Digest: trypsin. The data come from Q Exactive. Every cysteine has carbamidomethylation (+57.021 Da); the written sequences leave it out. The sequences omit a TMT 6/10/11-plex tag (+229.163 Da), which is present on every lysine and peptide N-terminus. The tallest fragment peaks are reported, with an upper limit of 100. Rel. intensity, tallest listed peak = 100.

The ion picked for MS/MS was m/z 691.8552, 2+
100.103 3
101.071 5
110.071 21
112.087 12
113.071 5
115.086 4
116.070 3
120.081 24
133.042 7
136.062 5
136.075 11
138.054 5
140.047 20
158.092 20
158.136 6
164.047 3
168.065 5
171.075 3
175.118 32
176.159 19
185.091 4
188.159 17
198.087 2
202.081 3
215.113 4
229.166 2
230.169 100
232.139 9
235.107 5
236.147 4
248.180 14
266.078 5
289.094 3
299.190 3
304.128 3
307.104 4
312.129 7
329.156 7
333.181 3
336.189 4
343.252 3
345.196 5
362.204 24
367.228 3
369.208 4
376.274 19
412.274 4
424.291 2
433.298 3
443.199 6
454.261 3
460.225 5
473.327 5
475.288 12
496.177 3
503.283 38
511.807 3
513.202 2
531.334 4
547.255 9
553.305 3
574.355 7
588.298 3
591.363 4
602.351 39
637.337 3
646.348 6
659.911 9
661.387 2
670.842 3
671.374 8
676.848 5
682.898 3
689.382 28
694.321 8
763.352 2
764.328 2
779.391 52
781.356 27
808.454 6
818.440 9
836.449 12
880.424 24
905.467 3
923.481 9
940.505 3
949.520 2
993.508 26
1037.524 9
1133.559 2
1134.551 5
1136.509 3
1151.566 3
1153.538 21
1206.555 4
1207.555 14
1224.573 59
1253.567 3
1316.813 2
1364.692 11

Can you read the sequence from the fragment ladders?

The precursor at m/z 691.8552 with charge 2+ has a neutral mass of 1381.696 Da.

y ladder, starting at 19.018 for water plus a proton, read from the C-terminus:
y1 175.118: +156.100 = R
y2 232.139: +57.021 = G
y4 460.225: +228.086 = tentatively M + P, or N + N, order unknown
y5 547.255: +87.030 = S
y6 694.321: +147.066 = F
y7 781.356: +87.035 = S
y8 880.424: +99.068 = V
y9 993.508: +113.084 = L/I
Whole peptide (MH+) minus the last y ion: 389.20 = C(+57.02) with the terminal +229.16

b ladder (N-terminus first), start = proton (1.007):
b2 503.283: +502.276 = tentatively C(+57.02) + L/I, or S + W, after taking off the terminal +229.16, order unknown
b3 602.351: +99.068 = V
b4 689.382: +87.031 = S
b5 836.449: +147.067 = F
b6 923.481: +87.032 = S
b7 1037.524: +114.043 = N
b8 1151.566: +114.042 = N
Interval from the last b ion to the full peptide (MH+ less H2O): 213.13 = tentatively G + R, or N + V, order unknown

Calculated mass 1381.698 Da; matched peptide CLVSFSNNGR. The steps do not tell L from I, so the letters chosen there are not shown by the ladders.

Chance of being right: 0.99
Peak identities: 112.087 is Imm-R-NH3, 120.081 is Imm-F, 133.042 is Imm-C(cam), 158.092 is y1-NH3, 175.118 is y1, 202.081 is int(SN), 215.113 is y2-NH3, 230.169 is intact tag, 232.139 is y2, 235.107 is int(SF), 329.156 is y3-NH3, 362.204 is a1, 443.199 is y4-NH3, 460.225 is y4, 475.288 is a2, 503.283 is b2, 547.255 is y5, 574.355 is a3, 602.351 is b3, 661.387 is a4, 671.374 is b4-H2O, 689.382 is b4, 694.321 is y6, 763.352 is y7-H2O, 764.328 is y7-NH3, 781.356 is y7, 808.454 is a5, 818.440 is b5-H2O, 836.449 is b5, 880.424 is y8, 905.467 is b6-H2O, 923.481 is b6, 993.508 is y9, 1037.524 is b7, 1133.559 is b8-H2O, 1151.566 is b8